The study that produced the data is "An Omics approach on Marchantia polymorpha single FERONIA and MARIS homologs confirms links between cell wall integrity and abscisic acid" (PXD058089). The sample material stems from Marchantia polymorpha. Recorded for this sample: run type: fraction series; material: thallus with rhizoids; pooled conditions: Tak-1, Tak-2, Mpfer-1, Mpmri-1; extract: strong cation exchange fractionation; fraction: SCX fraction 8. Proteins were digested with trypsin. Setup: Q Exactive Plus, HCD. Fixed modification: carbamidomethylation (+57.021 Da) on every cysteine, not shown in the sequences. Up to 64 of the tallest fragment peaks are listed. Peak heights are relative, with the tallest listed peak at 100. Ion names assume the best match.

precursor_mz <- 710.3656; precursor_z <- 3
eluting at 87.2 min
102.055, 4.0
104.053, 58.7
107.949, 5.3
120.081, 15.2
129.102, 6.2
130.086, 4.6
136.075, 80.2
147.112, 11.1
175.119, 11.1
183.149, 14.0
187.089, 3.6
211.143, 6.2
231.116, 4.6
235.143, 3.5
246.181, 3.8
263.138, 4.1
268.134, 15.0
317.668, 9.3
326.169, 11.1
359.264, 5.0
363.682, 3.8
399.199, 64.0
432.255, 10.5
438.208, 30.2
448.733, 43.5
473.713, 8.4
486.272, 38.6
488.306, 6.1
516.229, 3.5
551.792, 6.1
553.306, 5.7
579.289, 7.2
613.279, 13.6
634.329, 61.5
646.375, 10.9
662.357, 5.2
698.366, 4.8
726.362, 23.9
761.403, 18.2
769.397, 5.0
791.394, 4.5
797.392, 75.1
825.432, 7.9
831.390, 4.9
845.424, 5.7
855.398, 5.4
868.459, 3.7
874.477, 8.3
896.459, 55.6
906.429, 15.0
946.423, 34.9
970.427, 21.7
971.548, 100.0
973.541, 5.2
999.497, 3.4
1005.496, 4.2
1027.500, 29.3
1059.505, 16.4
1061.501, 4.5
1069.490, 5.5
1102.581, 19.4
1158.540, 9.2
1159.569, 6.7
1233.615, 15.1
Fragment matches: 102.06 Imm-E, 104.05 Imm-M, 129.10 y1-H2O, 130.09 y1-NH3, 136.08 Imm-Y, 147.11 y1, 183.15 internal PL-CO, 211.14 internal PL, 231.12 internal VM, 235.14 internal VY-CO, 246.18 y2, 263.14 internal VY, 268.13 b6²⁺, 317.67 b7²⁺, 326.17 internal PLD, 359.26 y3, 399.20 b8²⁺, 438.21 b5, 448.73 b9²⁺, 486.27 y9²⁺, 488.31 y4, 551.79 y10²⁺, 613.28 internal PLDSAE, 634.33 b7, 646.38 y6, 761.40 y7, 769.40 a8, 797.39 b8, 868.46 a9, 874.48 y8, 896.46 b9, 1027.50 b10, 1102.58 y10, 1158.54 b11, 1233.62 y11
Match: HGSGVPVYVMMPLDSAELVK (prob. 0.99)
Molecular formula: C95H153N23O28S2; Calculated monoisotopic mass: 2128.0697 Da; Matched intensity: 68%; Backbone bonds with an ion: 14 of 19; Protein: Beta-amylase (AXG93_4346s1230, A0A176WRX4); Taxon: Marchantia polymorpha; Precursor neutral mass: 2128.075 Da; Residues whose order the peaks leave open: H1-V5, S15-A16
Likely interfering peptide: LRGPEYDDLVDEFM[Oxidation]SAVR [z=3] - 175.12 y1, 432.26 y4, 553.31 b5, 579.29 y5, 726.36 y6, 855.40 y7, 946.42 b8, 970.43 y8, 1059.51 b9, 1069.49 y9